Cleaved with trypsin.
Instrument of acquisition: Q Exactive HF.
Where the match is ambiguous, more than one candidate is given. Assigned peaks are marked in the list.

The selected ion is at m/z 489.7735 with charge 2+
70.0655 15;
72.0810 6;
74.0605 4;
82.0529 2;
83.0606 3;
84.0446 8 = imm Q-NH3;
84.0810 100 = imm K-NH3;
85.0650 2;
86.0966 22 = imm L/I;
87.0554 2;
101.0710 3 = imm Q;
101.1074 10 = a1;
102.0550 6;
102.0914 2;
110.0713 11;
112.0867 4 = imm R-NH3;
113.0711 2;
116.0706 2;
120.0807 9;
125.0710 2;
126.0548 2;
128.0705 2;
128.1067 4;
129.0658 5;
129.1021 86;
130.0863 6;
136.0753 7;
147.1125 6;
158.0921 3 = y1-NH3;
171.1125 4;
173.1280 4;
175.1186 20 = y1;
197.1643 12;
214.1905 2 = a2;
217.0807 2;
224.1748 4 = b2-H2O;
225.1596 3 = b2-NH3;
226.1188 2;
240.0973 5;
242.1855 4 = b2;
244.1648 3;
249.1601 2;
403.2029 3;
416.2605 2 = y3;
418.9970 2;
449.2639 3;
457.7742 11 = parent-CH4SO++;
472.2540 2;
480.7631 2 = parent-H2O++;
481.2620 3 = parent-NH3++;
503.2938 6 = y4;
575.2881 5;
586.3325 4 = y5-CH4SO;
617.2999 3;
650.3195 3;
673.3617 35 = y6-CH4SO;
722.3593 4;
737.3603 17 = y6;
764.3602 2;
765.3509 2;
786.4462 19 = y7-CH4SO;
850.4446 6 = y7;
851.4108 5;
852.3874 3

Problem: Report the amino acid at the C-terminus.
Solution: R (arginine).

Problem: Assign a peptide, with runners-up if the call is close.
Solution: KLSM[Oxidation]SQLR
Probability: 0.99
Alternatives: none

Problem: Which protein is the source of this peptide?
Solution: Serine/threonine-protein kinase HRK1 (HRK1, Q08732), residues 137 to 144.

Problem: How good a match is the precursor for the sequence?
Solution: Computed m/z 489.7737, giving -0.4 ppm error.